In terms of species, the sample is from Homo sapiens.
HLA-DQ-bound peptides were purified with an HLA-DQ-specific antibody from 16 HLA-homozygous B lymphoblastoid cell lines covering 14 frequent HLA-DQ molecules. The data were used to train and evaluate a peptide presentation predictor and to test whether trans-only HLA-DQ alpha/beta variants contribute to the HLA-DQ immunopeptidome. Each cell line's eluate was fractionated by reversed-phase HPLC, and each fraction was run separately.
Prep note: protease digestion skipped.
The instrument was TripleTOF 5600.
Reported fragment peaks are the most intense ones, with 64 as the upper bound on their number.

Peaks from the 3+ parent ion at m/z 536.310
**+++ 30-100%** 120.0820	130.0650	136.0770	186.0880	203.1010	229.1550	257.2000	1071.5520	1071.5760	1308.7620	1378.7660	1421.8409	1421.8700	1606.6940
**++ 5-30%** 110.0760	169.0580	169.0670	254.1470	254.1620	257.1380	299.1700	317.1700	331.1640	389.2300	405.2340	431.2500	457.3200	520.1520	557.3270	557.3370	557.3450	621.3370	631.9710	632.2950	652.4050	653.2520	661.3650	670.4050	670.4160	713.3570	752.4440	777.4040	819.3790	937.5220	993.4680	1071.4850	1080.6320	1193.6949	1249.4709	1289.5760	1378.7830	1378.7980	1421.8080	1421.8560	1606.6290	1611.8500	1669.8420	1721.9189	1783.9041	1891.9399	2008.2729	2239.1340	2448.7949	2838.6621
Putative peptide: GQLYSKFLLKAEPL - strong, 90%
Calculated monoisotopic mass: 1605.9130 Da; Matched intensity: 31%; Backbone bonds with an ion: 5 of 13; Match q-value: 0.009; From protein: Apolipoprotein B-100 (APOB, P04114); Position in protein: 1925-1938; Organism: Homo sapiens; Measured neutral mass: 1605.908 Da
Fragment annotation: {"y2": 229.1550, "y5": 557.3270, "y6": 670.4160, "y11": 1308.7620, "y12": 1421.8409, "b2": 186.0880, "b3": 299.1700, "b8": 937.5220, "b12": 1378.7660, "y6-H2O": 652.4050, "b2-NH3": 169.0580, "immonium F": 120.0820, "immonium Y": 136.0770}